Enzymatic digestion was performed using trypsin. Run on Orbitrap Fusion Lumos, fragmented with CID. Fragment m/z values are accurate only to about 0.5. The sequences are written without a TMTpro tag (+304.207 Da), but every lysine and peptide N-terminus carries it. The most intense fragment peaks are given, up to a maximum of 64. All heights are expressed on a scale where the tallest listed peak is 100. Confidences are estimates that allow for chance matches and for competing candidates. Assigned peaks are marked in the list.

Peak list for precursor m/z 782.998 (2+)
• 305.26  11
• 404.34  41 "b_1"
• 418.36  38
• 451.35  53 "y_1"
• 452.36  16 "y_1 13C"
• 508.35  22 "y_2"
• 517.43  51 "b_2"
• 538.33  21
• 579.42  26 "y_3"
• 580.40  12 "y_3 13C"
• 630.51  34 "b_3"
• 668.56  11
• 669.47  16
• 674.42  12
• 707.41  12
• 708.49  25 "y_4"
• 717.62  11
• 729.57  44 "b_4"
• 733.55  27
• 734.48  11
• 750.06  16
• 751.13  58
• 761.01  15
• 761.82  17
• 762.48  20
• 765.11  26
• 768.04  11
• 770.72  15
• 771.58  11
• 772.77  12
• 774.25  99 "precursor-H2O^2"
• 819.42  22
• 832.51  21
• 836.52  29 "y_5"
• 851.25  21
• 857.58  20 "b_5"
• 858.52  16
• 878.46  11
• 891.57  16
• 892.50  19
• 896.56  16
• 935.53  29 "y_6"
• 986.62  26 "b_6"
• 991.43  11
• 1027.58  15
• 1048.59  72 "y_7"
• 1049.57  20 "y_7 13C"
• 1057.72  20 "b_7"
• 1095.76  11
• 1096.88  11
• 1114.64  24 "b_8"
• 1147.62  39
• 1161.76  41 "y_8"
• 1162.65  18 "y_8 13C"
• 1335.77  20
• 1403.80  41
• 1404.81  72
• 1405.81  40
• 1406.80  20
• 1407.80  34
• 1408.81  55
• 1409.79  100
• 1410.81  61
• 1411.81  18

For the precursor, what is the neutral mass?
Evaluating 2 × (m/z − 1.00728) gives 1563.981 Da.

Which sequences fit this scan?
1) VILVQEAGK (99%)

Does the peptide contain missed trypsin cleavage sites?
The peptide contains none.